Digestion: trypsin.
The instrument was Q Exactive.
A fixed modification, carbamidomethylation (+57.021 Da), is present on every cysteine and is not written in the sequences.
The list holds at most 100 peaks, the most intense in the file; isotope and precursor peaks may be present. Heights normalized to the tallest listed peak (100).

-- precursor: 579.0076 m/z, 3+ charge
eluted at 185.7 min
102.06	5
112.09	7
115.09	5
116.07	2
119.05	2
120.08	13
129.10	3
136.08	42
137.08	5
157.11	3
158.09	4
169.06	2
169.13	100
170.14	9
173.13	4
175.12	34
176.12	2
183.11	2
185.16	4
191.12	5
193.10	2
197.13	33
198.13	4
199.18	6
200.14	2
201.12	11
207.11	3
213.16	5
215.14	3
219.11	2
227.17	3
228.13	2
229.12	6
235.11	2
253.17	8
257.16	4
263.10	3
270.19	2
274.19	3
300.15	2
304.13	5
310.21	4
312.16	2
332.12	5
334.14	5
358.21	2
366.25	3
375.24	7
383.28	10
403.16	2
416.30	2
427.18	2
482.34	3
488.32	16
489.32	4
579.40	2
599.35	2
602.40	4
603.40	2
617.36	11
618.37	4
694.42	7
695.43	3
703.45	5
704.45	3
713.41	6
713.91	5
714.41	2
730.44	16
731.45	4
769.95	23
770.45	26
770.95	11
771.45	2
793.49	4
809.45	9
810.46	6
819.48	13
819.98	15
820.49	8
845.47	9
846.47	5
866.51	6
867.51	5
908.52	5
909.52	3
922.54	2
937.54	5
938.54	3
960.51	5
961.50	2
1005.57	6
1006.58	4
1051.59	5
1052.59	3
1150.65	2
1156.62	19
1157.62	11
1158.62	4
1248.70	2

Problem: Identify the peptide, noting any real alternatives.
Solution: PVLLRPVDDLELTVR (very high, 99%)

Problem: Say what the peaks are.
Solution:
  102.06 imm(E)
  112.09 imm(R-NH3)
  157.11 y_1-H2O+
  158.09 y_1-NH3+
  169.13 a_2+
  170.14 a_2+ isotope
  173.13 internal TV-CO
  175.12 y_1+
  176.12 y_1+ isotope
  183.11 internal TV-H2O
  185.16 internal VL-CO
  197.13 b_2+
  198.13 b_2+ isotope
  199.18 internal LL-CO
  201.12 internal TV
  213.16 internal VL
  215.14 internal LT
  227.17 internal LL
  229.12 internal DL
  257.16 y_2-NH3+
  270.19 internal LR
  274.19 y_2+
  310.21 b_3+
  312.16 internal PVD
  358.21 y_3-NH3+
  375.24 y_3+
  383.28 internal LLR
  427.18 internal PVDD
  482.34 internal VLLR
  488.32 y_4+
  489.32 y_4+ isotope
  599.35 y_5-H2O+
  617.36 y_5+
  618.37 y_5+ isotope
  713.41 y_12++
  713.91 y_12++ isotope
  714.41 y_12++ 2nd isotope
  730.44 y_6+
  731.45 y_6+ isotope
  769.95 y_13++
  770.45 y_13++ isotope
  770.95 y_13++ 2nd isotope
  771.45 y_13++ 3rd isotope
  819.48 y_14++
  819.98 y_14++ isotope
  820.49 y_14++ 2nd isotope
  845.47 y_7+
  846.47 y_7+ isotope
  960.51 y_8+
  961.50 y_8+ isotope
  1005.57 b_9+
  1006.58 b_9+ isotope
  1156.62 y_10+
  1157.62 y_10+ isotope
  1158.62 y_10+ 2nd isotope